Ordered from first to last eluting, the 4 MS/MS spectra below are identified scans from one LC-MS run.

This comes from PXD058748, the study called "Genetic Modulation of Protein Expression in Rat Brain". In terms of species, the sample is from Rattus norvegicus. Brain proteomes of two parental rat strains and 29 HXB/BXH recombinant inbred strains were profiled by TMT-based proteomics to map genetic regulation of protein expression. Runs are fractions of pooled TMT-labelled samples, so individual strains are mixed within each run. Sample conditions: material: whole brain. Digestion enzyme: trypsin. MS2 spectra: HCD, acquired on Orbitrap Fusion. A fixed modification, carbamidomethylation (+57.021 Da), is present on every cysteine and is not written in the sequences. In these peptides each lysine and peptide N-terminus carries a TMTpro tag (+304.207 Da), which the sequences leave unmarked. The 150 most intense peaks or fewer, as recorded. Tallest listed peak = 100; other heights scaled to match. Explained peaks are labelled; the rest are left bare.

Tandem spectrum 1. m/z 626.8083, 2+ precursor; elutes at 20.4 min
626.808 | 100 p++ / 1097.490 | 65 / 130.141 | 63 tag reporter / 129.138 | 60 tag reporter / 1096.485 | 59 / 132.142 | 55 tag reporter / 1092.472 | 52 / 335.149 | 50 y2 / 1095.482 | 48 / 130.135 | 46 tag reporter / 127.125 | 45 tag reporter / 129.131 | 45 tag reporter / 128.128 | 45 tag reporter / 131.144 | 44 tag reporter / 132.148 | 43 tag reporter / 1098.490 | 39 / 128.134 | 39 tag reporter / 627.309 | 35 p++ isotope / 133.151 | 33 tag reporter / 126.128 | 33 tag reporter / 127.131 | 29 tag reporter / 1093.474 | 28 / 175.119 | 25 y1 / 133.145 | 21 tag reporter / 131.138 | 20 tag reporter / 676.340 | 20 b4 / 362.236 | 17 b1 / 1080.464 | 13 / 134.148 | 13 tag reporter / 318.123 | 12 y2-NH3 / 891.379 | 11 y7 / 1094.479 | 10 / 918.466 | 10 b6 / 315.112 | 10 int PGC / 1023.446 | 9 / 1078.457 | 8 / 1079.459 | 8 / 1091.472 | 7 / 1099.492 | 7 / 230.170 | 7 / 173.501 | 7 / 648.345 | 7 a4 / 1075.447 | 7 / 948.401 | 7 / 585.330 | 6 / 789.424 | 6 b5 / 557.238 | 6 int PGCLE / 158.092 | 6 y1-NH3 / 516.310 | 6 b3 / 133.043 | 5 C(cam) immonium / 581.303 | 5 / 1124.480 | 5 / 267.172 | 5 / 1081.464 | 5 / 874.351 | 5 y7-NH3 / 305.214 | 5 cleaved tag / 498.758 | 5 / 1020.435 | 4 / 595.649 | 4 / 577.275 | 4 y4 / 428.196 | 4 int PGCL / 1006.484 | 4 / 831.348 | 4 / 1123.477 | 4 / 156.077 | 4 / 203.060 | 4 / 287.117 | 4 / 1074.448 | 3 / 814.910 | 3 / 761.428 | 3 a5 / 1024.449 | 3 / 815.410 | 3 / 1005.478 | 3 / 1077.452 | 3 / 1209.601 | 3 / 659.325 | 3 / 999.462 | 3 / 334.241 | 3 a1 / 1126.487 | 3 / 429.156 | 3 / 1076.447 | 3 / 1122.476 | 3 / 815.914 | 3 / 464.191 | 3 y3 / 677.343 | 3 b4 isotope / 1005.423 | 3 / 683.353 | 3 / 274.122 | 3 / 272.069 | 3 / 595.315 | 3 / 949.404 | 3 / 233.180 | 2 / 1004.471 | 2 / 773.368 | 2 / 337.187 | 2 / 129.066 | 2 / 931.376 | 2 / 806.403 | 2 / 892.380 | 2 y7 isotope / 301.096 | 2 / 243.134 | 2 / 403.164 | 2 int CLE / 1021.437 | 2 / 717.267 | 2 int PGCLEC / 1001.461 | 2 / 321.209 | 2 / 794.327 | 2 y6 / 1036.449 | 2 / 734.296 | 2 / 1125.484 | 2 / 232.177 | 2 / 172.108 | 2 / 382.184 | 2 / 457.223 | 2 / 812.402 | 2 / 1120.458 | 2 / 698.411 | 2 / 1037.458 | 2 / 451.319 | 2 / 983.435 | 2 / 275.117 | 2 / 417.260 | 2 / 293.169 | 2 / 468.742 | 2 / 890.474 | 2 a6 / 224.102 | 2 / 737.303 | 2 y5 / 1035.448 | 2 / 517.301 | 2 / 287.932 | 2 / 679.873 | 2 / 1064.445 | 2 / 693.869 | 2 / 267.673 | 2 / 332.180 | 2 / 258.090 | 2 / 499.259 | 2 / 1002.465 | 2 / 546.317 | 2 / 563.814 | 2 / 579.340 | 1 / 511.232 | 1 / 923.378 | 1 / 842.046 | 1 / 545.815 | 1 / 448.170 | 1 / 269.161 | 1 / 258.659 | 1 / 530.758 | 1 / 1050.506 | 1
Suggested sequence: GPGCLECR (confidence 0.99)

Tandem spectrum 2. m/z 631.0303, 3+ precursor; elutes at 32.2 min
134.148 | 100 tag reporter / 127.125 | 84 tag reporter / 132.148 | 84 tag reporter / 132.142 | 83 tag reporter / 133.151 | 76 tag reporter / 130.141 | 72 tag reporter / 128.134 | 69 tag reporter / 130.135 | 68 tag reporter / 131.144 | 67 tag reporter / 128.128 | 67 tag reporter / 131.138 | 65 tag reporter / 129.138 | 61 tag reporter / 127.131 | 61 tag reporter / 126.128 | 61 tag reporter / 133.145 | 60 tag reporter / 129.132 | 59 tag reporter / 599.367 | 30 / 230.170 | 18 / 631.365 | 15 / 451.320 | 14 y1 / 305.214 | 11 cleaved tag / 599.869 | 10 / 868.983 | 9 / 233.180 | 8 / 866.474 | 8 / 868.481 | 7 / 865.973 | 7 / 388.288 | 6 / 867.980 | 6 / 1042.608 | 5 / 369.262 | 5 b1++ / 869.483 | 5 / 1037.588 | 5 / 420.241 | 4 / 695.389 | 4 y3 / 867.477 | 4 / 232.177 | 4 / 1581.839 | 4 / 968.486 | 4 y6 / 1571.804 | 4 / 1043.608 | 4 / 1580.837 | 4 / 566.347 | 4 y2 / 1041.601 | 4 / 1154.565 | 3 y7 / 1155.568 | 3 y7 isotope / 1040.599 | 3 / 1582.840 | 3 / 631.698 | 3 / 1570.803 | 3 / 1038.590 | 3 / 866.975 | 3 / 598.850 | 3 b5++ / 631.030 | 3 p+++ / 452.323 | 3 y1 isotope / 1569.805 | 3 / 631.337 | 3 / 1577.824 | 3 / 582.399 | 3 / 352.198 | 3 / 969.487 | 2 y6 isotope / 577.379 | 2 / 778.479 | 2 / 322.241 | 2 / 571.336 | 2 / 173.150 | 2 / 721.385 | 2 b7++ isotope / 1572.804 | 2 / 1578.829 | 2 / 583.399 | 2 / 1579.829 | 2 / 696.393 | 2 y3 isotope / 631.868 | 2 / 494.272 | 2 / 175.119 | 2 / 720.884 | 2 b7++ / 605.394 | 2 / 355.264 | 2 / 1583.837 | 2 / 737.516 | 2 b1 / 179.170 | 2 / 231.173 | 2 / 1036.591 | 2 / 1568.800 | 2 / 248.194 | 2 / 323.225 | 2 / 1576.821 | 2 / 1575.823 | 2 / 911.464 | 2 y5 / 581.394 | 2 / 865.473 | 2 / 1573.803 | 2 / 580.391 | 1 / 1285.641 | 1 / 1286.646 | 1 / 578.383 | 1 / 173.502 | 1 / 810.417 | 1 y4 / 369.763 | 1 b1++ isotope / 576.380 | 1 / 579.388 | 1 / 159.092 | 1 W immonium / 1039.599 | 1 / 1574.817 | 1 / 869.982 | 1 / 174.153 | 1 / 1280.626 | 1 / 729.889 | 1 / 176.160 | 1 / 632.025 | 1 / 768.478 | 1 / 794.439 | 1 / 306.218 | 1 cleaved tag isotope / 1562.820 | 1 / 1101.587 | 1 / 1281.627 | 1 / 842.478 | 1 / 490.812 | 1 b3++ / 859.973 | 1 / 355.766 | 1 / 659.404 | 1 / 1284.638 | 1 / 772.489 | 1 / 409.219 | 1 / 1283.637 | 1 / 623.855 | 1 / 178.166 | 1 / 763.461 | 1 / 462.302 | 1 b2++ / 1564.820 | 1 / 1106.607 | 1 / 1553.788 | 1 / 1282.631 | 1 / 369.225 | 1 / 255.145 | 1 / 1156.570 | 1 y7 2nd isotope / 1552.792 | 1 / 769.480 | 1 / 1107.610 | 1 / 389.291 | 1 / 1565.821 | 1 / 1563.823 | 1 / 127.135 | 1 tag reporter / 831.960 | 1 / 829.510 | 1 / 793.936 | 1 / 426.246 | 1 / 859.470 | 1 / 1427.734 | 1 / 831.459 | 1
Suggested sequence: KWGTDEDK (confidence 0.99)

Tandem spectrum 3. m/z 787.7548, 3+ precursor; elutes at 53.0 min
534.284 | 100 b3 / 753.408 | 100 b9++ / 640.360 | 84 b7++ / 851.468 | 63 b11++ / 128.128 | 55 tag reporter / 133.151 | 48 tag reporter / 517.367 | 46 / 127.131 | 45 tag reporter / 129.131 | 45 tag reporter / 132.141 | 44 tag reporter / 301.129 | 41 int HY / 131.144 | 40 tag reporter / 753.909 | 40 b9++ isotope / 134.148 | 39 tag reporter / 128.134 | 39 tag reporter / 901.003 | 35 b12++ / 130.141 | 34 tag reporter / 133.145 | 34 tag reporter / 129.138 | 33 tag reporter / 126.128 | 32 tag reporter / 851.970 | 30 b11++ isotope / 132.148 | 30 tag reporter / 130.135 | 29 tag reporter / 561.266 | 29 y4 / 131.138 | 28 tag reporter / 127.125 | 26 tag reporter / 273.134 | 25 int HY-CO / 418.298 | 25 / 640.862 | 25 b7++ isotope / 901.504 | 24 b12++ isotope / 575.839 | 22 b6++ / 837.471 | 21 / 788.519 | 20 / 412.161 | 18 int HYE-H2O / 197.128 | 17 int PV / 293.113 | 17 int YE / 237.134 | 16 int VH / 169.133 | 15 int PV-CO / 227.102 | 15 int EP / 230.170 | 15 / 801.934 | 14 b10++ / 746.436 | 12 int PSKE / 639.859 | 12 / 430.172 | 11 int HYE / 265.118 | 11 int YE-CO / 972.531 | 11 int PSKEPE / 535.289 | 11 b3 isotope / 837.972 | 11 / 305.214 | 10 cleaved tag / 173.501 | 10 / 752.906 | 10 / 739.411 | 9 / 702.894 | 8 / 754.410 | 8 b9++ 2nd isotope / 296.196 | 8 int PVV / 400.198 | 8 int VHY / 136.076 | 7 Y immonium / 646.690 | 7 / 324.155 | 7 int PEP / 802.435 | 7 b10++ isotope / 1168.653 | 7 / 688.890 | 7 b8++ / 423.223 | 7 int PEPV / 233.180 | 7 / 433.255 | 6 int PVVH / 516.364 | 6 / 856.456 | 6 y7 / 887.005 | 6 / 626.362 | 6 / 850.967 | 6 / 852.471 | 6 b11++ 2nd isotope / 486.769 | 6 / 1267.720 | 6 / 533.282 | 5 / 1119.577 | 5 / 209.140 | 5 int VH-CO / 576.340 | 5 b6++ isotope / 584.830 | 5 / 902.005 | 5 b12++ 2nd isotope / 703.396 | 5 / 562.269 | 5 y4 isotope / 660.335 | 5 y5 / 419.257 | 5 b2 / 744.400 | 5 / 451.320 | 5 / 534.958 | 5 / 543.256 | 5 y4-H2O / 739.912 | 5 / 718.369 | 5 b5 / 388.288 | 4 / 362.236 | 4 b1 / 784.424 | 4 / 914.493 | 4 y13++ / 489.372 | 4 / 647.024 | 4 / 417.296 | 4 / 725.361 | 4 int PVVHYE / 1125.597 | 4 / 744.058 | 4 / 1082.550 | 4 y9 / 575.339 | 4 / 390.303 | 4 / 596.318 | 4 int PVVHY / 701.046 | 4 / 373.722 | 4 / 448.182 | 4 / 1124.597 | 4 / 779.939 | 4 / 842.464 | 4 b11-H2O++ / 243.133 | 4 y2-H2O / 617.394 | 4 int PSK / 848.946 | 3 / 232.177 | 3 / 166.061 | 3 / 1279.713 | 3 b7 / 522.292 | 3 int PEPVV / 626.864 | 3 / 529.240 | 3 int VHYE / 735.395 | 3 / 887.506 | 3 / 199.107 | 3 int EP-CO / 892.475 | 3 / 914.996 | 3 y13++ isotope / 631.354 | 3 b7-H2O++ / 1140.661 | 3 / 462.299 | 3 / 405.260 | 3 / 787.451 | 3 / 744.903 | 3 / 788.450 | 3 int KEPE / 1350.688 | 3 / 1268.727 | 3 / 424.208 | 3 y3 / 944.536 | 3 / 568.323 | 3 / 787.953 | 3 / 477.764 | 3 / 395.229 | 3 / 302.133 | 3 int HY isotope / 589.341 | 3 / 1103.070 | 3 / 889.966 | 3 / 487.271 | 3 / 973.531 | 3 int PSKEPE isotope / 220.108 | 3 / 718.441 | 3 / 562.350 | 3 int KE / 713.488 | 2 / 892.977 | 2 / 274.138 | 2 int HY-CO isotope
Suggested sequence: GGDPSKEPEPVVHYEI (confidence 0.99)

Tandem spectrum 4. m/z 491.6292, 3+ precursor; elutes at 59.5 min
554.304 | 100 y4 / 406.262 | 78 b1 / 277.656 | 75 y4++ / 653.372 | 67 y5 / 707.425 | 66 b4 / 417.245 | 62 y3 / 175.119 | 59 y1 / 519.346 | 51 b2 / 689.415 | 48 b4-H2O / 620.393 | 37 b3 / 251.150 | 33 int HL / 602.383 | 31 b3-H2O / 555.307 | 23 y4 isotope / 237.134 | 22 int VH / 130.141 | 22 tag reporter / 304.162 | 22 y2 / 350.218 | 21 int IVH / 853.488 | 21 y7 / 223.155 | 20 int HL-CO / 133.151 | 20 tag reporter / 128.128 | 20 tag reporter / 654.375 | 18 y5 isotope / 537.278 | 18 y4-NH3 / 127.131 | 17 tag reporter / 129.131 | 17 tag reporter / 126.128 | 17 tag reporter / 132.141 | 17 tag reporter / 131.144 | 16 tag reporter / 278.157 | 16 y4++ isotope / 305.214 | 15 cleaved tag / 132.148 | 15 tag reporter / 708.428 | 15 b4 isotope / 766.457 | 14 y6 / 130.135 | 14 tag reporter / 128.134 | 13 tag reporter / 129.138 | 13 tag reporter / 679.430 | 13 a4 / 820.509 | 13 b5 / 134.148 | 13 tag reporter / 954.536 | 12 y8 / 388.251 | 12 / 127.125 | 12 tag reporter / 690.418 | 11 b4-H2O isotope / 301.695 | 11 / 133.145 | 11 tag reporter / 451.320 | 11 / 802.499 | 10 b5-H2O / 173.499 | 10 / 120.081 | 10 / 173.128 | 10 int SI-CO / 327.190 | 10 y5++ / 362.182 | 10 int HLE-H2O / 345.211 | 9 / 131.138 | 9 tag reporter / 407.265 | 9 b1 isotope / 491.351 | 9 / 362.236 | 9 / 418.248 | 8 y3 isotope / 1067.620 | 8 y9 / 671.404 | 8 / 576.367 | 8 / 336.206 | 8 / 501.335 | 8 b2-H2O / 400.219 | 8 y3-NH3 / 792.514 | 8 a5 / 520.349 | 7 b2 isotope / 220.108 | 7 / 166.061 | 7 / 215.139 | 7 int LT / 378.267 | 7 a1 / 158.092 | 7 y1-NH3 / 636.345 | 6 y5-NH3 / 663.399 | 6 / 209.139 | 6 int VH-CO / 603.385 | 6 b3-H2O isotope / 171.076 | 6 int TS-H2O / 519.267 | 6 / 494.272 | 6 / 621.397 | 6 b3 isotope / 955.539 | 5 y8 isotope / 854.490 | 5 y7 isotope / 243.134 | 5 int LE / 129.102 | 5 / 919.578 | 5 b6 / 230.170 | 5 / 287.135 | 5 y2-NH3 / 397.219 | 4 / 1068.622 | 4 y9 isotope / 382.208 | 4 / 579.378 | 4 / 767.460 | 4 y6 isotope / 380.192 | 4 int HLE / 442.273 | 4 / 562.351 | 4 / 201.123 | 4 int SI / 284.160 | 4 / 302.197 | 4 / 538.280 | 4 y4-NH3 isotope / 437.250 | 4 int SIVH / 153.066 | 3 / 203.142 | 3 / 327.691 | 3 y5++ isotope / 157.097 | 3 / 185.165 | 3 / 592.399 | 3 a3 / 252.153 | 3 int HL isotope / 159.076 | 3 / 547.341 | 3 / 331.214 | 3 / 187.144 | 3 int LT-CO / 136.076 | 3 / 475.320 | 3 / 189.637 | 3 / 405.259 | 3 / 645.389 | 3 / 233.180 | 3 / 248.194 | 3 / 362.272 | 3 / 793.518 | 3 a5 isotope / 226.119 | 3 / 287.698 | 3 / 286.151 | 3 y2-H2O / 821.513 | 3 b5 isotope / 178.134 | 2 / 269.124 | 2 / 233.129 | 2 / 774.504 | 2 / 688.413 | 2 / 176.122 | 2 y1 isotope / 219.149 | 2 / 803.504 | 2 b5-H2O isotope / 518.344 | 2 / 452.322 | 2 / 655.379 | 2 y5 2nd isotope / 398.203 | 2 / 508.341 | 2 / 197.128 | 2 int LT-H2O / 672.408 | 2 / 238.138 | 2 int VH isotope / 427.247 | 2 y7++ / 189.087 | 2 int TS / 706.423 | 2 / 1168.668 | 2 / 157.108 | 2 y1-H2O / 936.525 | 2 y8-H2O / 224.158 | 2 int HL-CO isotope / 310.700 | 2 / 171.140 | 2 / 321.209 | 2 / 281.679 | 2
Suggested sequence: TLTSIVHLER (confidence 0.99)